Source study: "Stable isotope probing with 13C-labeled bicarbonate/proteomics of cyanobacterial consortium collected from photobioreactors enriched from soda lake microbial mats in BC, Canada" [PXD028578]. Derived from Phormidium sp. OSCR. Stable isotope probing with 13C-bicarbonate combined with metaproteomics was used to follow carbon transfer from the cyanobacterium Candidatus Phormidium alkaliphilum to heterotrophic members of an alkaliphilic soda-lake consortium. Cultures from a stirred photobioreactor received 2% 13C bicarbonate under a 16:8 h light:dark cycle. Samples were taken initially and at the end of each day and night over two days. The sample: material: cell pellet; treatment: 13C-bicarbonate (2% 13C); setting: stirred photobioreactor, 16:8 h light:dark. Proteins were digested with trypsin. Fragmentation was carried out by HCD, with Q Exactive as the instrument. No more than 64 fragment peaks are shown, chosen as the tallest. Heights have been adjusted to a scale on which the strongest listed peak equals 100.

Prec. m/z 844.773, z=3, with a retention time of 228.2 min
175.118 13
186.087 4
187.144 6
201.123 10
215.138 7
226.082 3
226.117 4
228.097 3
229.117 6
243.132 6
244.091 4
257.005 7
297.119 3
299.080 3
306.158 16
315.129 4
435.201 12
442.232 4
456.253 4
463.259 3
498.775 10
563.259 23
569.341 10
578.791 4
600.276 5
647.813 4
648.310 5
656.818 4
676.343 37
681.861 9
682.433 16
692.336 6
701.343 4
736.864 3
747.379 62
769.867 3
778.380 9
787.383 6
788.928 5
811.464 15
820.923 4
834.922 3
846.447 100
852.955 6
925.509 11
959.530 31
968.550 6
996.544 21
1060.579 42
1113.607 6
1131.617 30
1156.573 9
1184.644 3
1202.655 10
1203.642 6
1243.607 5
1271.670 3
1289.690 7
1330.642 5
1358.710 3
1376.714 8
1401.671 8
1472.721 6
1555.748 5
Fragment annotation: y1 (175.118); y2 (306.158); y3 (435.201); y4 (563.259); y5 (676.343); y6 (747.379); y7 (846.447); y8 (959.530); y9 (1060.579); y10 (1131.617); y11 (1202.655); y12 (1289.690); y13 (1376.714); b4 (456.253); b5 (569.341); b7 (811.464); b8 (925.509); b8²⁺ (463.259); b9 (996.544); b9²⁺ (498.775); b10 (1156.573); b10²⁺ (578.791); b11 (1243.607); b12 (1330.642); b13 (1401.671); b13²⁺ (701.343); b14 (1472.721); b14²⁺ (736.864); b15²⁺ (787.383); y10-H2O (1113.607); y11-H2O (1184.644); y12-H2O (1271.670); y13-H2O (1358.710); b12-H2O²⁺ (656.818); b13-H2O²⁺ (692.336); b15-H2O (1555.748); b15-H2O²⁺ (778.380); b16-H2O²⁺ (834.922); a9 (968.550); int. NA (186.087); int. TI-CO (187.144); int. TI (215.138); int. EN-H2O (226.082); int. EI (243.132); int. EN (244.091); int. ENA-H2O (297.119); int. ENA (315.129); int. AIQE (442.232)
Shortlist:
1. GLREIIENAC[Carbamidomethyl]SSAATIVAIQEMR (confidence 99%)
Mods: carbamidomethylation on C10; Formula: C105H182N32O36S2; Calculated mass: 2531.2836 Da; Intensity explained: 86%; Bond coverage: 18 of 22; Observed mass: 2531.297 Da; Residues whose order the peaks leave open: G1-E4, I6-E7